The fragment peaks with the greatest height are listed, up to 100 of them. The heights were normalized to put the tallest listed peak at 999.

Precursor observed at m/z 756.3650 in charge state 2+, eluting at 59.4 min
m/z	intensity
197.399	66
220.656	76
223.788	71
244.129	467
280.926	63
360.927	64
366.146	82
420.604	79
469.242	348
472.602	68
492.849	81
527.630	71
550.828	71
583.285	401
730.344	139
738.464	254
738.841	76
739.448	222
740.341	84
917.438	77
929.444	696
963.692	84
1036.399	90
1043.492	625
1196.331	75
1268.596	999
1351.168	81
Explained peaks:
- y2, 244.129
- y4, 469.242
- y5, 583.285
- y6, 730.344
- b9, 929.444
- b10, 1043.492
- b12, 1268.596
Possible peptides:
- ASLNHSTAFNPQPQ - 0.90
PTMs: none; Chemical formula: C65H98N20O22; Precursor mass error: -0.7 ppm; Intensity explained: 67%; Bond coverage: 4 of 13; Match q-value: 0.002; From protein: Runt-related transcription factor 1 (RUNX1, Q01196); Measured neutral mass: 1510.715 Da

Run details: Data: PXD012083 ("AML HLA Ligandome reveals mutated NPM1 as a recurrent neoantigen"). The sample comes from Homo sapiens. Sample conditions: material: peripheral blood mononuclear cells; clinical group: acute myeloid leukemia; extract: HLA-bound peptides (immunoprecipitation). No enzymatic digestion preceded the measurement of these peptides. The method of fragmentation was CID.